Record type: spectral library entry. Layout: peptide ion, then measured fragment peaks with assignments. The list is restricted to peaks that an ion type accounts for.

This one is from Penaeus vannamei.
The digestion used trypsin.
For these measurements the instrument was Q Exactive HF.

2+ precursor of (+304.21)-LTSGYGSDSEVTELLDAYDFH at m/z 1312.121
110.072[38%] imm(H)
136.076[12%] imm(Y)
156.077[100%] y1
189.087[5%] int. TS
231.097[5%] int. TE
285.135[12%] y2-H2O
303.145[48%] y2
350.136[6%] int. DAY
390.295[9%] a1
418.172[20%] y3
418.290[46%] b1
465.161[4%] int. DAYD
501.327[6%] b2-H2O
519.340[13%] b2
581.234[14%] y4
606.373[8%] b3
652.272[21%] y5
663.397[8%] b4
767.298[14%] y6
798.461[6%] a5
826.458[14%] b5
880.384[7%] y7
883.479[6%] b6
993.465[4%] y8
1085.537[15%] b8
1172.557[4%] b9
1223.558[4%] y10
1301.613[14%] b10
1303.604[6%] precursor-NH3++
1400.668[9%] b11
1630.767[7%] b13
1743.868[5%] b14
Confidence: 99%

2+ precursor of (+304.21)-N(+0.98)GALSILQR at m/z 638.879
175.119[69%] y1
286.148[9%] y2-NH3
399.233[11%] y3-NH3
420.237[96%] b1
616.378[8%] y5
629.876[10%] precursor-H2O++
730.407[8%] b5-H2O
748.422[11%] b5
857.522[100%] y8
861.492[9%] b6
Confidence: 99%

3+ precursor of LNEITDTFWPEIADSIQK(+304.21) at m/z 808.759
101.071[8%] imm(Q)
159.092[51%] imm(W)
197.128[8%] int. IT-H2O
199.108[19%] int. PE-CO
215.138[7%] int. IT
227.102[68%] int. PE
228.134[29%] b2
243.133[6%] int. EI
244.092[12%] int. NE
305.210[20%] whole tag
329.180[6%] a3
340.188[26%] int. PEI
357.176[41%] b3
411.225[10%] int. PEIA
451.317[100%] y1
470.260[9%] b4
526.251[21%] int. PEIAD
562.352[44%] y2-NH3
579.375[47%] y2
652.872[10%] y9++
692.456[20%] y3
779.495[23%] y4
894.523[23%] y5
934.451[6%] b8
965.561[26%] y6
1120.526[8%] b9
1304.738[10%] y9
Confidence: 99%

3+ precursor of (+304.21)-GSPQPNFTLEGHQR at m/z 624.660
101.071[9%] imm(Q)
110.071[47%] imm(H)
175.120[28%] y1
184.107[12%] int. PN-CO
212.102[41%] int. PN
226.118[28%] int. PQ
305.209[14%] whole tag
359.169[7%] int. PNF
362.228[19%] b1
421.268[13%] a2
431.252[39%] b2-H2O
440.233[6%] y3
449.262[100%] b2
497.255[41%] y4
599.798[7%] y10++
626.295[31%] y5
646.380[16%] a4
674.373[80%] b4
739.383[32%] y6
840.429[36%] y7
868.443[8%] b6-NH3
885.469[8%] b6
987.498[20%] y8
1101.537[12%] y9
1181.569[8%] y10-NH3
1198.589[33%] y10
Confidence: 99%